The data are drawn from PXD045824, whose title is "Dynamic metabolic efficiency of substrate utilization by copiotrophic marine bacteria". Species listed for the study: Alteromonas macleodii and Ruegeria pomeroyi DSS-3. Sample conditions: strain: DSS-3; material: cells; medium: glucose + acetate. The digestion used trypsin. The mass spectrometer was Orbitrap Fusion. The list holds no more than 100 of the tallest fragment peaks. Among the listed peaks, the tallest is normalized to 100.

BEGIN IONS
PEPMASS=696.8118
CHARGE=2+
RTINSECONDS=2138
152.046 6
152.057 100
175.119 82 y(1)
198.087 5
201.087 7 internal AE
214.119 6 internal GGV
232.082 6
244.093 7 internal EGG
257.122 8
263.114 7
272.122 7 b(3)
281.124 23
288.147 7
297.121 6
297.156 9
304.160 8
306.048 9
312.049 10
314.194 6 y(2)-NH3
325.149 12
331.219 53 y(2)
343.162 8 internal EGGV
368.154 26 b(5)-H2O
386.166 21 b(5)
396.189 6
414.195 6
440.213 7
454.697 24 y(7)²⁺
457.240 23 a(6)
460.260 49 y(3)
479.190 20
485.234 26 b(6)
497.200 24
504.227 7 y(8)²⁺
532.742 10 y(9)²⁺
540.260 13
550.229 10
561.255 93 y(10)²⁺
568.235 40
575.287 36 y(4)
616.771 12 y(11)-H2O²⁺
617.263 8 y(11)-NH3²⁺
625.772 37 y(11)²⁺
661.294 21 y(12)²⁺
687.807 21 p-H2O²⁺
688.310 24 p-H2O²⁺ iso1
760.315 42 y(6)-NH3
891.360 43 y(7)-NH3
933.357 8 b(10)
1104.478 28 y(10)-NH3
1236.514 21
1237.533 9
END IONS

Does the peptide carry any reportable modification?
None to report.

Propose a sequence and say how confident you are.
AAEGGVMSDDERR
Reliability: 99%
Other candidates: none